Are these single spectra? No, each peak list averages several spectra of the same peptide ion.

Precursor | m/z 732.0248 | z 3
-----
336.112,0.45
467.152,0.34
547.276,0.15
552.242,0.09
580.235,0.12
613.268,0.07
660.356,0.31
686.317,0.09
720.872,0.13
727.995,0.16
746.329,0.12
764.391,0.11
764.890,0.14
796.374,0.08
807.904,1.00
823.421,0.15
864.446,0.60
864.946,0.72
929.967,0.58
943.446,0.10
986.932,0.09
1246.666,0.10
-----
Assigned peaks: y15^2 = 807.904, y16^2 iso1 = 864.946, y16^2 = 864.446, y17^2 = 929.967, b3 = 336.112, b4 = 467.152, y6 = 660.356, y7 = 823.421, y5 = 547.276, y14^2 iso1 = 764.890, y13^2 = 720.872, b5 = 580.235, y14^2 = 764.391, y11 = 1246.666, a5 = 552.242, b13^2 = 686.317
Interpretation: DGYMISSGHPVNLYIDSAVR
Confidence in the match: 90%
Backbone bonds with an ion: 9 of 19; Order not shown by the fragments: D1-Y3, G8-H9, P10-L13, D16-R20

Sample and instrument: Material from Zea mays was analysed. How were the ions fragmented? By CID.